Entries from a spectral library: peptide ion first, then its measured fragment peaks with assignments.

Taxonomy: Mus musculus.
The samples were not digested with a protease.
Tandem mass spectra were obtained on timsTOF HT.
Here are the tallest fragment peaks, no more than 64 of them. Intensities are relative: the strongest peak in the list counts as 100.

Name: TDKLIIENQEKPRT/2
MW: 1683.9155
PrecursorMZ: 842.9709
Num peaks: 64
346.175 15
373.220 76 y3
373.228 19
385.205 11
440.251 10 b4-H2O
441.232 14 b4-NH3
444.184 9
449.126 10
458.263 28 b4
460.268 13
498.294 10
501.315 25 y4
543.353 26 a5
571.346 53 b5
601.855 12
656.435 9
659.802 18
660.891 11
663.382 14
671.395 16
685.426 28
710.378 18
734.926 10 y12(2+)
734.945 11
735.445 14
736.437 15
759.432 11
783.438 18 b13(2+)
792.443 33 y13(2+)
811.399 11
813.473 11 b7
813.485 27
821.337 13
821.956 12
822.462 14
833.967 34 precursor-H2O(2+)
834.462 100 precursor-NH3(2+)
844.899 14
844.929 9
844.952 18
845.860 16
845.924 9
846.209 11
846.759 9
847.355 12
854.461 13 y7-H2O
872.463 12 y7
927.522 9 b8
960.376 26
968.410 30
984.475 11 y8-NH3
1001.478 9
1001.506 55 y8
1001.525 9
1114.593 45 y9
1125.551 11
1156.612 11
1185.606 11
1227.665 28 y10
1228.701 15
1237.618 14
1313.718 11
1314.732 15
1340.755 9 y11
Reliability: 99%